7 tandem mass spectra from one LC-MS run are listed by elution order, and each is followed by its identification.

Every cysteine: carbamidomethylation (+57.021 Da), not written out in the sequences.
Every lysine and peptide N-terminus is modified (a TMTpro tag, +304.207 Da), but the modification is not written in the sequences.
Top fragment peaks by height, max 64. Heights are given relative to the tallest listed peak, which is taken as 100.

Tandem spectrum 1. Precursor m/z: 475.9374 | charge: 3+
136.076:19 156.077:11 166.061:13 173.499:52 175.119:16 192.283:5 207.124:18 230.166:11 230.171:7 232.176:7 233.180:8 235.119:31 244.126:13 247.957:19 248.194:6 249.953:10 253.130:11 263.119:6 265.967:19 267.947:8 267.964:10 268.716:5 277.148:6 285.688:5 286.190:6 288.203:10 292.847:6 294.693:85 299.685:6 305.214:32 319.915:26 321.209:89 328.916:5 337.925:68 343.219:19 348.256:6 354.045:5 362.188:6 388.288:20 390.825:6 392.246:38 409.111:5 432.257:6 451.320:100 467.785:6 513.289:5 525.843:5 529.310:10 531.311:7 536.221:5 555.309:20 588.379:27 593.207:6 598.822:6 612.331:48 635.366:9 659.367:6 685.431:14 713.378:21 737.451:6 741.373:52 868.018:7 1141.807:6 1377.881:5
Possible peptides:
1. SYGEPHK (0.95)
Order taken from the database: none
Fragment ions:
136.076 19 immonium Y
156.077 11 ?
166.061 13 ?
173.499 52 ?
175.119 16 ?
192.283 5 ?
207.124 18 ?
230.166 11 ?
230.171 7 ?
232.176 7 ?
233.180 8 ?
235.119 31 ?
244.126 13 ?
247.957 19 ?
248.194 6 ?
249.953 10 ?
253.130 11 ?
263.119 6 ?
265.967 19 ?
267.947 8 ?
267.964 10 ?
268.716 5 ?
277.148 6 ?
285.688 5 ?
286.190 6 ?
288.203 10 ?
292.847 6 ?
294.693 85 y2++
299.685 6 ?
305.214 32 whole tag
319.915 26 ?
321.209 89 ?
328.916 5 ?
337.925 68 ?
343.219 19 y3++
348.256 6 ?
354.045 5 ?
362.188 6 ?
388.288 20 ?
390.825 6 ?
392.246 38 b1
409.111 5 ?
432.257 6 ?
451.320 100 y1
467.785 6 ?
513.289 5 ?
525.843 5 ?
529.310 10 ?
531.311 7 ?
536.221 5 ?
555.309 20 b2
588.379 27 y2
593.207 6 ?
598.822 6 ?
612.331 48 b3
635.366 9 ?
659.367 6 ?
685.431 14 y3
713.378 21 a4
737.451 6 ?
741.373 52 b4
868.018 7 ?
1141.807 6 ?
1377.881 5 ?

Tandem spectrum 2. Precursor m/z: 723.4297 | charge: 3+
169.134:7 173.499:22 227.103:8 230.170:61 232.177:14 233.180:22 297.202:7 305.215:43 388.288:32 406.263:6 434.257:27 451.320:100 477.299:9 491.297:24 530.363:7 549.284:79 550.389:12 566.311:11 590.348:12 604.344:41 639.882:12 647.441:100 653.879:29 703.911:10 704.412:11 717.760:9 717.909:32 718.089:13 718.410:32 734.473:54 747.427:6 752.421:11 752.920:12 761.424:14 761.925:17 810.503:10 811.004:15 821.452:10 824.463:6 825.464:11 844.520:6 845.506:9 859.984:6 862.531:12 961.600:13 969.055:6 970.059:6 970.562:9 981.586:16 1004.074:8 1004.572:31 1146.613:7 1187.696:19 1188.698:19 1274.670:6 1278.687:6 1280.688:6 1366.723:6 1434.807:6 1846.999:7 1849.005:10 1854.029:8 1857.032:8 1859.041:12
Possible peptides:
1. EDKPEVQSPVK (0.99)
Order taken from the database: P4-E5
Fragment ions:
169.134 7 ?
173.499 22 ?
227.103 8 internal PE
230.170 61 ?
232.177 14 ?
233.180 22 ?
297.202 7 ?
305.215 43 whole tag
388.288 32 ?
406.263 6 a1
434.257 27 b1
451.320 100 y1
477.299 9 ?
491.297 24 b3++
530.363 7 internal KP
549.284 79 b2
550.389 12 y2
566.311 11 ?
590.348 12 ?
604.344 41 b5++
639.882 12 ?
647.441 100 y3
653.879 29 b6++
703.911 10 ?
704.412 11 ?
717.760 9 prec-NH3+++
717.909 32 b7++
718.089 13 prec-NH3+++ isotope
718.410 32 b7++ isotope
734.473 54 y4
747.427 6 ?
752.421 11 b8-H2O++
752.920 12 b8-H2O++ isotope
761.424 14 b8++
761.925 17 b8++ isotope
810.503 10 y9++
811.004 15 y9++ isotope
821.452 10 ?
824.463 6 ?
825.464 11 ?
844.520 6 y5-H2O
845.506 9 y5-NH3
859.984 6 ?
862.531 12 y5
961.600 13 y6
969.055 6 ?
970.059 6 ?
970.562 9 ?
981.586 16 b3
1004.074 8 ?
1004.572 31 ?
1146.613 7 ?
1187.696 19 y8
1188.698 19 y8 isotope
1274.670 6 ?
1278.687 6 ?
1280.688 6 ?
1366.723 6 ?
1434.807 6 b7
1846.999 7 ?
1849.005 10 ?
1854.029 8 ?
1857.032 8 ?
1859.041 12 ?

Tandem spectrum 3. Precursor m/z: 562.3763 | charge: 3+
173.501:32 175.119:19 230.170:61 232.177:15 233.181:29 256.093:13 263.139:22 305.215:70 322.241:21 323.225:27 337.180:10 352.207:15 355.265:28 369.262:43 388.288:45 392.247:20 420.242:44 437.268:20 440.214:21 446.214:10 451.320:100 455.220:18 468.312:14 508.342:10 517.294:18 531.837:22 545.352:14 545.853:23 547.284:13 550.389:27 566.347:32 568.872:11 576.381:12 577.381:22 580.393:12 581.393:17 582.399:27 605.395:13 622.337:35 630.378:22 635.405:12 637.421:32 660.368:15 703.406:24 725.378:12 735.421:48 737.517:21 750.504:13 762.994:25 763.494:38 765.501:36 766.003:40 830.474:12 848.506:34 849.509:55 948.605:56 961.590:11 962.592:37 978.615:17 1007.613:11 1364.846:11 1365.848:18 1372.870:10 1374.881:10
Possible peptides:
1. KPTISVK (0.95)
Order taken from the database: P2-T3
Fragment ions:
173.501 32 ?
175.119 19 ?
230.170 61 ?
232.177 15 ?
233.181 29 ?
256.093 13 ?
263.139 22 ?
305.215 70 whole tag
322.241 21 ?
323.225 27 ?
337.180 10 ?
352.207 15 ?
355.265 28 ?
369.262 43 b1++
388.288 45 ?
392.247 20 ?
420.242 44 ?
437.268 20 ?
440.214 21 ?
446.214 10 ?
451.320 100 y1
455.220 18 ?
468.312 14 b3++
508.342 10 ?
517.294 18 ?
531.837 22 ?
545.352 14 ?
545.853 23 ?
547.284 13 ?
550.389 27 y2
566.347 32 ?
568.872 11 ?
576.381 12 ?
577.381 22 ?
580.393 12 ?
581.393 17 ?
582.399 27 ?
605.395 13 ?
622.337 35 ?
630.378 22 ?
635.405 12 ?
637.421 32 y3
660.368 15 ?
703.406 24 ?
725.378 12 ?
735.421 48 ?
737.517 21 b1
750.504 13 y4
762.994 25 ?
763.494 38 ?
765.501 36 ?
766.003 40 ?
830.474 12 ?
848.506 34 ?
849.509 55 ?
948.605 56 y6
961.590 11 ?
962.592 37 ?
978.615 17 ?
1007.613 11 ?
1364.846 11 ?
1365.848 18 ?
1372.870 10 ?
1374.881 10 ?

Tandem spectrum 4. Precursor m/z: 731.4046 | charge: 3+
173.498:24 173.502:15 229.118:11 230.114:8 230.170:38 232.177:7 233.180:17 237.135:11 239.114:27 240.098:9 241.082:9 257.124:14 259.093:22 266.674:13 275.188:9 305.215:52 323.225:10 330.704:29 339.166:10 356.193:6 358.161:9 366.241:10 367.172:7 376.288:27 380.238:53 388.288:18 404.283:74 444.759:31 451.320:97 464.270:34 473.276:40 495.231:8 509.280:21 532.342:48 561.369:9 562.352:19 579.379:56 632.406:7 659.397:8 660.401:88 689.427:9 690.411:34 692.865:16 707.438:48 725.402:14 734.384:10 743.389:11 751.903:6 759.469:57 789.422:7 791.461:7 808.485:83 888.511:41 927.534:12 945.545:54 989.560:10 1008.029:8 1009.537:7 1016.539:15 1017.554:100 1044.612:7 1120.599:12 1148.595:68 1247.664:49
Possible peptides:
1. VQQVEEMVHTQQK (0.99)
Order taken from the database: none
Fragment ions:
173.498 24 ?
173.502 15 ?
229.118 11 internal VE
230.114 8 internal TQ
230.170 38 ?
232.177 7 ?
233.180 17 ?
237.135 11 internal VH
239.114 27 internal HT
240.098 9 ?
241.082 9 internal EE-H2O
257.124 14 internal QQ
259.093 22 internal EE
266.674 13 ?
275.188 9 ?
305.215 52 whole tag
323.225 10 ?
330.704 29 ?
339.166 10 ?
356.193 6 internal QQV
358.161 9 internal VEE
366.241 10 ?
367.172 7 internal HTQ
376.288 27 a1
380.238 53 ?
388.288 18 ?
404.283 74 b1
444.759 31 ?
451.320 97 y1
464.270 34 y5-H2O++
473.276 40 y5++
495.231 8 internal HTQQ
509.280 21 ?
532.342 48 b2
561.369 9 y2-H2O
562.352 19 y2-NH3
579.379 56 y2
632.406 7 a3
659.397 8 ?
660.401 88 b3
689.427 9 y3-H2O
690.411 34 y3-NH3
692.865 16 b9++
707.438 48 y3
725.402 14 prec-H2O+++
734.384 10 b10-H2O++
743.389 11 b10++
751.903 6 ?
759.469 57 b4
789.422 7 ?
791.461 7 y4-NH3
808.485 83 y4
888.511 41 b5
927.534 12 y5-H2O
945.545 54 y5
989.560 10 a6
1008.029 8 ?
1009.537 7 ?
1016.539 15 ?
1017.554 100 b6
1044.612 7 y6
1120.599 12 a7
1148.595 68 b7
1247.664 49 b8

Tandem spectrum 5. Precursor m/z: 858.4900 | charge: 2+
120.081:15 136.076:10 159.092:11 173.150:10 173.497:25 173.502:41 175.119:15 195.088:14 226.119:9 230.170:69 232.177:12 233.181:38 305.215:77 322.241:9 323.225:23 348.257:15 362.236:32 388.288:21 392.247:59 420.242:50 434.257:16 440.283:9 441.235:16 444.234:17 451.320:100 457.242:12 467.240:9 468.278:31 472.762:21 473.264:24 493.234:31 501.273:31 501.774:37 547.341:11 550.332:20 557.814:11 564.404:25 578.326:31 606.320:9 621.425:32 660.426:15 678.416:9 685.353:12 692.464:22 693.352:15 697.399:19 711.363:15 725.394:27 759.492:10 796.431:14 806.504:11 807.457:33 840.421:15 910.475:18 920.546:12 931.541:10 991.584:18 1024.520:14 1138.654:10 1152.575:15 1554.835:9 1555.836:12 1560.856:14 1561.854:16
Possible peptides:
1. SWFANNAGLK (0.99)
Order taken from the database: none
Fragment ions:
120.081 15 immonium F
136.076 10 ?
159.092 11 immonium W
173.150 10 ?
173.497 25 ?
173.502 41 ?
175.119 15 ?
195.088 14 ?
226.119 9 ?
230.170 69 ?
232.177 12 ?
233.181 38 ?
305.215 77 whole tag
322.241 9 ?
323.225 23 ?
348.257 15 ?
362.236 32 ?
388.288 21 ?
392.247 59 b1
420.242 50 ?
434.257 16 ?
440.283 9 ?
441.235 16 ?
444.234 17 ?
451.320 100 y1
457.242 12 ?
467.240 9 ?
468.278 31 ?
472.762 21 ?
473.264 24 ?
493.234 31 ?
501.273 31 ?
501.774 37 ?
547.341 11 ?
550.332 20 a2
557.814 11 ?
564.404 25 y2
578.326 31 b2
606.320 9 ?
621.425 32 y3
660.426 15 ?
678.416 9 ?
685.353 12 ?
692.464 22 y4
693.352 15 ?
697.399 19 a3
711.363 15 ?
725.394 27 b3
759.492 10 ?
796.431 14 b4
806.504 11 y5
807.457 33 ?
840.421 15 ?
910.475 18 b5
920.546 12 y6
931.541 10 ?
991.584 18 y7
1024.520 14 b6
1138.654 10 y8
1152.575 15 b8
1554.835 9 ?
1555.836 12 ?
1560.856 14 ?
1561.854 16 ?

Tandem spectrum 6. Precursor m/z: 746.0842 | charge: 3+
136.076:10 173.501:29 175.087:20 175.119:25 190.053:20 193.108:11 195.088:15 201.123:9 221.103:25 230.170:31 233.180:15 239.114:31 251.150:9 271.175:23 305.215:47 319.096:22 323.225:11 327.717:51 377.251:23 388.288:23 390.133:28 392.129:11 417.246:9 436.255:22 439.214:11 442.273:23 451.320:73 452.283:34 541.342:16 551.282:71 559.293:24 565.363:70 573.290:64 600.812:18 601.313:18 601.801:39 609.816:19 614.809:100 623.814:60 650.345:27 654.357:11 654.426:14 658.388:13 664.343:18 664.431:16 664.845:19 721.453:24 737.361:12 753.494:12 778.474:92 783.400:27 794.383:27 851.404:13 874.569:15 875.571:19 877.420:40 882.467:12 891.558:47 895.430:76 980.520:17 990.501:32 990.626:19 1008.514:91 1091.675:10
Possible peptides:
1. MDWGTLHTVIGGVNK (0.99)
Order taken from the database: none
Fragment ions:
136.076 10 ?
173.501 29 ?
175.087 20 ?
175.119 25 ?
190.053 20 ?
193.108 11 ?
195.088 15 ?
201.123 9 internal TV
221.103 25 internal HT-H2O
230.170 31 ?
233.180 15 ?
239.114 31 internal HT
251.150 9 internal LH
271.175 23 ?
305.215 47 whole tag
319.096 22 ?
323.225 11 ?
327.717 51 ?
377.251 23 ?
388.288 23 ?
390.133 28 ?
392.129 11 ?
417.246 9 ?
436.255 22 b1
439.214 11 ?
442.273 23 ?
451.320 73 y1
452.283 34 ?
541.342 16 ?
551.282 71 b2
559.293 24 ?
565.363 70 y2
573.290 64 b7++
600.812 18 ?
601.313 18 ?
601.801 39 ?
609.816 19 ?
614.809 100 b8-H2O++
623.814 60 b8++
650.345 27 ?
654.357 11 ?
654.426 14 ?
658.388 13 ?
664.343 18 b9-H2O++
664.431 16 y3
664.845 19 b9-H2O++ isotope
721.453 24 y4
737.361 12 b3
753.494 12 ?
778.474 92 y5
783.400 27 ?
794.383 27 b4
851.404 13 ?
874.569 15 ?
875.571 19 ?
877.420 40 b5-H2O
882.467 12 ?
891.558 47 y6
895.430 76 b5
980.520 17 a6
990.501 32 b6-H2O
990.626 19 y7
1008.514 91 b6
1091.675 10 y8

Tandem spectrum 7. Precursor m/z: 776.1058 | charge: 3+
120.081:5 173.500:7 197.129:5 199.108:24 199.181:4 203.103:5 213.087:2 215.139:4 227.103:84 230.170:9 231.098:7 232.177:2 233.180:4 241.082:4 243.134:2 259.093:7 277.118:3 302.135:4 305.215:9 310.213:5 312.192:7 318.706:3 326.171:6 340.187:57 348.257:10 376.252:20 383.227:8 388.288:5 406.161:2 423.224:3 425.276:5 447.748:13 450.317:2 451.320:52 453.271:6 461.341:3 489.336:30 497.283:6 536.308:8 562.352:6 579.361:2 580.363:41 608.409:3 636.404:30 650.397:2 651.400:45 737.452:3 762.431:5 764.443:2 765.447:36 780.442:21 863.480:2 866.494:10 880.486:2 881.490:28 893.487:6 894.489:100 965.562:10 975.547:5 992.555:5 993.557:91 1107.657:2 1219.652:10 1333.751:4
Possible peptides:
1. ALFEEVPELLTEAEK (0.99)
Order taken from the database: P7-E8
Fragment ions:
120.081 5 immonium F
173.500 7 ?
197.129 5 internal VP
199.108 24 internal PE-CO
199.181 4 ?
203.103 5 internal TE-CO
213.087 2 internal TE-H2O
215.139 4 internal LT
227.103 84 internal PE
230.170 9 ?
231.098 7 internal TE
232.177 2 ?
233.180 4 ?
241.082 4 internal EE-H2O
243.134 2 internal EL
259.093 7 internal EE
277.118 3 internal FE
302.135 4 internal TEA
305.215 9 whole tag
310.213 5 ?
312.192 7 ?
318.706 3 ?
326.171 6 internal EVP
340.187 57 internal PEL
348.257 10 a1
376.252 20 b1
383.227 8 ?
388.288 5 ?
406.161 2 internal FEE
423.224 3 ?
425.276 5 ?
447.748 13 ?
450.317 2 ?
451.320 52 y1
453.271 6 internal PELL
461.341 3 a2
489.336 30 b2
497.283 6 ?
536.308 8 ?
562.352 6 y2-H2O
579.361 2 ?
580.363 41 y2
608.409 3 a3
636.404 30 b3
650.397 2 ?
651.400 45 y3
737.452 3 a4
762.431 5 y4-H2O
764.443 2 ?
765.447 36 b4
780.442 21 y4
863.480 2 y5-H2O
866.494 10 a5
880.486 2 ?
881.490 28 y5
893.487 6 ?
894.489 100 b5
965.562 10 a6
975.547 5 b6-H2O
992.555 5 ?
993.557 91 b6
1107.657 2 y7
1219.652 10 b8
1333.751 4 y9

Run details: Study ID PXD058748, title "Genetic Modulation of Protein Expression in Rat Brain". Taxon: Rattus norvegicus. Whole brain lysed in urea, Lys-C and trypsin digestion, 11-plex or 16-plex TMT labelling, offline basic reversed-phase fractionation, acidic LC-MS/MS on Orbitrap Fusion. Experimental condition: material: whole brain. Proteolytic enzyme: trypsin. Fragmentation by HCD; spectra measured on Orbitrap Fusion.